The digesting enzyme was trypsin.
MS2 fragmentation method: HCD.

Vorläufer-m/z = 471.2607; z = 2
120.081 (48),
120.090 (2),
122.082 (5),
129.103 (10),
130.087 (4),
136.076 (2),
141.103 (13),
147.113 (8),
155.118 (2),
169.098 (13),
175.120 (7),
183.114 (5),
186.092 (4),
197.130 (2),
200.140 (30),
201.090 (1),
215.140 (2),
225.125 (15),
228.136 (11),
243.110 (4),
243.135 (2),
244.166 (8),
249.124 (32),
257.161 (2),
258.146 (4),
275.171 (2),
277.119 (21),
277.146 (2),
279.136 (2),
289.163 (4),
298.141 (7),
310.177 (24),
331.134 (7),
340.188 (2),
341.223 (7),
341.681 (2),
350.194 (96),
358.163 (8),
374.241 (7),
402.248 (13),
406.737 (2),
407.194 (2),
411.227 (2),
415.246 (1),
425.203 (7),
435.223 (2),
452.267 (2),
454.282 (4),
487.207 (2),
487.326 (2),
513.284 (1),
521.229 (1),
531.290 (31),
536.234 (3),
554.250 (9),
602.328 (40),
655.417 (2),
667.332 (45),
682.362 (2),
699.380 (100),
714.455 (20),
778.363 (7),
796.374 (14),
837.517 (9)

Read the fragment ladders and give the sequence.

Precursor neutral mass is 940.507 Da (m/z 471.2607, charge state 2+).

For the y series, read from the C-terminus and start from water plus a proton (19.018):
y1 175.120: +156.102 = R
y2 289.163: +114.043 = N
y3 402.248: +113.085 = L/I
y4 531.290: +129.042 = E
y5 602.328: +71.038 = A
y6 699.380: +97.052 = P
Gap between the last y ion and the whole peptide (MH+): 242.13 = a gap that may be E + L/I, or K + N (this step gives no order)

Start at 1.007 (a proton) and follow the b series from the N-terminus:
b2 243.135: +242.128 = a gap that may be E + L/I, or K + N (this step gives no order)
b3 340.188: +97.053 = P
b4 411.227: +71.039 = A

Sequence with mass gaps: {242.128}PAELNR. L is written for L/I.

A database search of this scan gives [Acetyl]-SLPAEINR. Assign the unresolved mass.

[Acetyl]-SL weighs 242.127, for the gap of 242.128.
Whole peptide: calculated 940.498 Da, measured 940.507.

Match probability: 99%
Annotation: 699.38 (y6), 350.19 (y6++), 602.33 (y5), 531.29 (y4), 200.14 (internal IN-CO), 225.13 (b2-H2O), 141.10 (internal PA-CO), 402.25 (y3), 169.10 (internal PA), 228.14 (internal IN), 175.12 (y1), 298.14 (internal PAE), 289.16 (y2), 243.14 (b2), 215.14 (a2), 411.23 (b4), 340.19 (b3), 341.68 (y6-NH3++), 406.74 (y7++), 513.28 (y4-H2O), 201.09 (internal AE)